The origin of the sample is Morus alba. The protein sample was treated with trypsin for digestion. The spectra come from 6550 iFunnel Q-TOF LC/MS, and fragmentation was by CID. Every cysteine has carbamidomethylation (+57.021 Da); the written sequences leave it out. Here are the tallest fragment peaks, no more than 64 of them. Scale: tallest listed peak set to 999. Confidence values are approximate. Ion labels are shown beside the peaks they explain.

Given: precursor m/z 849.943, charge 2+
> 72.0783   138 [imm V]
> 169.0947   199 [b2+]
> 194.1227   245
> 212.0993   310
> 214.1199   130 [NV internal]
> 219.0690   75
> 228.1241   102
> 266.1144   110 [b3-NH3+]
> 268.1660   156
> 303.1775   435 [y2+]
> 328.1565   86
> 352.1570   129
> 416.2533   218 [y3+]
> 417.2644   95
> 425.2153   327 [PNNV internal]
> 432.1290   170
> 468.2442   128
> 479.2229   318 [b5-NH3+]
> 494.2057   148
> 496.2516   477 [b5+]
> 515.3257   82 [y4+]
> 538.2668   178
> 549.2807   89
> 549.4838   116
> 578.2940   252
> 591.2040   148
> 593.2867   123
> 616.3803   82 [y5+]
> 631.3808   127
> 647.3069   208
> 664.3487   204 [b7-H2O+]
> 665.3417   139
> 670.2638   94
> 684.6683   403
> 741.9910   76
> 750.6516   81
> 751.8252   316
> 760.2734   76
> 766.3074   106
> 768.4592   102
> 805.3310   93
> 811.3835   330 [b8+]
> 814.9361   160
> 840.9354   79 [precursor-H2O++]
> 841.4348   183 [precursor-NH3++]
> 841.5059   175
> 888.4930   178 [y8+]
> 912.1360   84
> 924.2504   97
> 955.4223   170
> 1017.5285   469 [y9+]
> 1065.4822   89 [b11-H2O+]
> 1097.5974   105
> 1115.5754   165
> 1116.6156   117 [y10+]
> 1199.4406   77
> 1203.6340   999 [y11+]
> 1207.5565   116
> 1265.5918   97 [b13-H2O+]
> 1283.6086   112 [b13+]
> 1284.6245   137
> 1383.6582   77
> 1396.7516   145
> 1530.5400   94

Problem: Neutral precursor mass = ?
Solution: It is 1697.871 Da, since (m/z − 1.00728) × 2 gives that value.

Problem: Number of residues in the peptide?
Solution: 16 amino acid residues.

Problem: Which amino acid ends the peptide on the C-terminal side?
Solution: Arginine, symbol R.

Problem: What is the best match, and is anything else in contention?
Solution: APNNVSVEGSQTVIQR - confident, 99%

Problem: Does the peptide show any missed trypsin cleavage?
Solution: Zero.

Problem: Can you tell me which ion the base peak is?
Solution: For m/z 1203.6340, the assignment is y11+: the last 11 residues (SVEGSQTVIQR), charge 1+.

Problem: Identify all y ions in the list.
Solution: y2, y3, y4, y5, y8, y9, y10 and y11.

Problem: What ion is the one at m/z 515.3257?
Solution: Ion y4+ is the peak at m/z 515.3257: the last 4 residues (VIQR), charge 1+.